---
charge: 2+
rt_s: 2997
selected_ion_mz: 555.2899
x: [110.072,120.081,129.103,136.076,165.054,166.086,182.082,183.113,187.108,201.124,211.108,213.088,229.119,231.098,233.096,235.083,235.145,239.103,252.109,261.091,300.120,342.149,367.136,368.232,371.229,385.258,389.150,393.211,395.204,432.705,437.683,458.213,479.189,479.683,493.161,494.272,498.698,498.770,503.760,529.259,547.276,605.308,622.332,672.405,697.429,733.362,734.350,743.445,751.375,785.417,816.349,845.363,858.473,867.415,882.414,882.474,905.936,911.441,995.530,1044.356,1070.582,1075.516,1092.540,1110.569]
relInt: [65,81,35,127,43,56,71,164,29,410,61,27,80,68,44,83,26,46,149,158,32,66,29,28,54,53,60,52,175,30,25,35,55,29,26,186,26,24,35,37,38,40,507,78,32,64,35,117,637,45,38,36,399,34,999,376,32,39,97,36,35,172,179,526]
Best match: NHDASSIPRL (good, 90%)
Mods: none; Chemical formula: C46H76N16O16; Calculated monoisotopic mass: 1108.5625 Da; Intensity explained: 15%; Bond coverage: 5 of 9; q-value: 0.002; From protein: RNA cytosine C(5)-methyltransferase NSUN2 (NSUN2, Q08J23); Location: 240-249; Measured neutral mass: 1108.565 Da
Peaks accounted for: imm H 110.072; b2-NH3 235.083; b2 252.109; b3 367.136; y3-NH3 368.232; y3 385.258; y6 672.405; y7 743.445; y8 858.473; y9 995.530
Likely co-fragmented peptide: EVMEQVRGY [z=2] - y1 182.082; b2 229.119; y2 239.103; y3 395.204; y4 494.272; y5 622.332; y6 751.375; y7 882.414

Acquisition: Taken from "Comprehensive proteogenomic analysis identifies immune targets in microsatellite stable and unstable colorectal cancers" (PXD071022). The sample is from Homo sapiens. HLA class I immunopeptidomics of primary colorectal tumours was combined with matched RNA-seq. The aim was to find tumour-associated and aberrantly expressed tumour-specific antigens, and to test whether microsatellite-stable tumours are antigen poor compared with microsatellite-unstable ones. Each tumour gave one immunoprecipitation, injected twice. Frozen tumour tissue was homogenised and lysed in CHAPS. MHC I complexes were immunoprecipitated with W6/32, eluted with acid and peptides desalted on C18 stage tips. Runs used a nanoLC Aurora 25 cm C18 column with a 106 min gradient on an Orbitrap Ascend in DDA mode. Conditions of this sample: material: primary tumor tissue (colon); clinical group: colorectal adenocarcinoma; extract: HLA class I peptides (W6/32 immunoprecipitation). The experiment did not involve protease digestion of the sample. The mass spectrometer used for acquisition was Orbitrap Ascend.